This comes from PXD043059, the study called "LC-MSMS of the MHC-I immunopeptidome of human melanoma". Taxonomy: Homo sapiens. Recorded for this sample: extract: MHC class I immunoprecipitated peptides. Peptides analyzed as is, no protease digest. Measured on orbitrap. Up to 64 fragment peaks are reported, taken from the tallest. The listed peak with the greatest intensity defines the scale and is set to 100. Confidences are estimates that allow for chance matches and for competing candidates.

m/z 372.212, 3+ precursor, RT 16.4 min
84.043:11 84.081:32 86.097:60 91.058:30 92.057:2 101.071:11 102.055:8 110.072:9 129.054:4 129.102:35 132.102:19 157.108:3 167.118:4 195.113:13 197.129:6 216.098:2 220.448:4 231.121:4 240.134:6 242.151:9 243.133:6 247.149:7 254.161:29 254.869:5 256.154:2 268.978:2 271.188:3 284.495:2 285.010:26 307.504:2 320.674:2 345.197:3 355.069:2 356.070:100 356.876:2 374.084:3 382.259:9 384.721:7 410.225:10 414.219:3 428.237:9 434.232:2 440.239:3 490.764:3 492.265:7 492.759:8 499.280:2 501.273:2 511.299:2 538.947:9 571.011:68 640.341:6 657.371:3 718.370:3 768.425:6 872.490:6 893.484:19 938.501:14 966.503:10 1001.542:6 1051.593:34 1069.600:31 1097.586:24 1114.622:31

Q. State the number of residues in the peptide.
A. 9 residues.

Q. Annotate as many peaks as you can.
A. 132.102 -> y1, 254.161 -> b2, 382.259 -> b3, 511.299 -> b4, 256.154 -> b4²⁺, 640.341 -> b5, 320.674 -> b5²⁺, 384.721 -> b6²⁺, 428.237 -> b7²⁺, 492.265 -> b8²⁺, 242.151 -> y2-H2O, 243.133 -> y2-NH3, 247.149 -> b4-H2O²⁺, 966.503 -> b8-NH3, 1114.622 -> prec, 84.043 -> immonium E-H2O, 84.081 -> immonium K-NH3, 86.097 -> immonium L/I, 101.071 -> immonium Q, 102.055 -> immonium E

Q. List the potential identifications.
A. RPKEEKSQL (high)

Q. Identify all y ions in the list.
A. y1.

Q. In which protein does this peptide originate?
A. Large ribosomal subunit protein mL65 (MRPS30, Q9NP92), residues 428 to 436.